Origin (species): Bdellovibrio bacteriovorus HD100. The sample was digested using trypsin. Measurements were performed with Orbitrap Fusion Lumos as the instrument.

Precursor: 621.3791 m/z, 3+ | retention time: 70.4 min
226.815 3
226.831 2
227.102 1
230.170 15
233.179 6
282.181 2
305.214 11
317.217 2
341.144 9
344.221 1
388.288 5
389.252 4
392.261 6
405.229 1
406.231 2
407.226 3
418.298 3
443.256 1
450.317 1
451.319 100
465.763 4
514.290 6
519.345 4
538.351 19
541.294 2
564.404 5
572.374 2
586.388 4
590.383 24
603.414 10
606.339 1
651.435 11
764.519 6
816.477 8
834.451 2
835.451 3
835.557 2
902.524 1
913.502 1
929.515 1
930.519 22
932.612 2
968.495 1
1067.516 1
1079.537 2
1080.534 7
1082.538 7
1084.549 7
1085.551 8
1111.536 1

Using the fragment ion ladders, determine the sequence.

The precursor has m/z 621.3791 and charge 3+, which gives a neutral mass of 1861.115 Da.

y ions: C-terminus first, starting mass water plus a proton (19.018):
y1 451.319: +432.301 = K(+304.21)
y2 538.351: +87.032 = S
y3 651.435: +113.084 = L/I
y4 764.519: +113.084 = L/I
y5 835.557: +71.038 = A
y6 932.612: +97.055 = P
From: last y ion; to: whole peptide (MH+); difference: 929.51 = a gap, not read here

b series, reading in from the N-terminus, initial value a proton (1.007):
b1 418.298: +417.291 = L/I with the terminal +304.21
b2 519.345: +101.047 = T
b3 590.383: +71.038 = A
b5 816.477: +226.094 = a gap that fits E + P (order open)
b6 930.519: +114.042 = N

These singly charged ions give only part of the sequence: [+304.2071]-LTA<gap 226.094>NPALLSK[+304.2071]. Mass does not tell L from I, so L stands for either.

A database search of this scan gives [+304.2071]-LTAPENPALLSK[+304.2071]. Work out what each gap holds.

Gap 226.094 -> PE (226.095)
Total: 1861.117 Da calculated, 1861.115 Da from the precursor.

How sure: confident, 99%
Fragment ions:
m/z 451.319: y1
m/z 538.351: y2
m/z 651.435: y3
m/z 764.519: y4
m/z 835.557: y5
m/z 932.612: y6
m/z 418.298: b1
m/z 519.345: b2
m/z 590.383: b3
m/z 816.477: b5
m/z 930.519: b6
m/z 317.217: y3-H2O++
m/z 572.374: b3-H2O
m/z 913.502: b6-NH3
m/z 902.524: a6
m/z 227.102: int PE
m/z 282.181: int PAL
m/z 341.144: int PEN
m/z 305.214: intact tag